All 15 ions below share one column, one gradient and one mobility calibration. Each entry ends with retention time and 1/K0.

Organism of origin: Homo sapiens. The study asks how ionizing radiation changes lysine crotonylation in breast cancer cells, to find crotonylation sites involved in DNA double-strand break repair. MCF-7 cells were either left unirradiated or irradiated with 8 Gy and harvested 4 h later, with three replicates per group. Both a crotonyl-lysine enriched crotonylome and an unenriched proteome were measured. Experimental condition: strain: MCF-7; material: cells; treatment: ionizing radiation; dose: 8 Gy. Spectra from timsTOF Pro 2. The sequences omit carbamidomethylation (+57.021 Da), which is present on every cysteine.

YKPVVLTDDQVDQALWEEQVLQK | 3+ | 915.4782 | 63.4 min | 1.014
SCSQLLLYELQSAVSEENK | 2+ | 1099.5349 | 73.2 min | 1.242
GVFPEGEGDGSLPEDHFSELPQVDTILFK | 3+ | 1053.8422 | 79.1 min | 1.066
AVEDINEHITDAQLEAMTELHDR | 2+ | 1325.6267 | 50.7 min | 1.356
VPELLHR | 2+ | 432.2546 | 11.7 min | 0.797
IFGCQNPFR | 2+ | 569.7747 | 32.4 min | 0.883
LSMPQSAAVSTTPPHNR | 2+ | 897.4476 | 19.2 min | 1.149
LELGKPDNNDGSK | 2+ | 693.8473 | 7.0 min | 0.963
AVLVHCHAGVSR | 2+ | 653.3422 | 5.0 min | 0.969
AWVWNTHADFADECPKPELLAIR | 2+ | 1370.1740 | 62.6 min | 1.352
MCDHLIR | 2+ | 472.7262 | 7.1 min | 0.842
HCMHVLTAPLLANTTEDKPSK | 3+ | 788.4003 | 24.9 min | 1.072
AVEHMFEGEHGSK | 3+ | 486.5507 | 6.0 min | 0.784
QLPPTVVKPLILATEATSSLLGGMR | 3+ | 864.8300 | 86.6 min | 1.022
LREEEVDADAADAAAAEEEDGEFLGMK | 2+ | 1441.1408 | 54.6 min | 1.341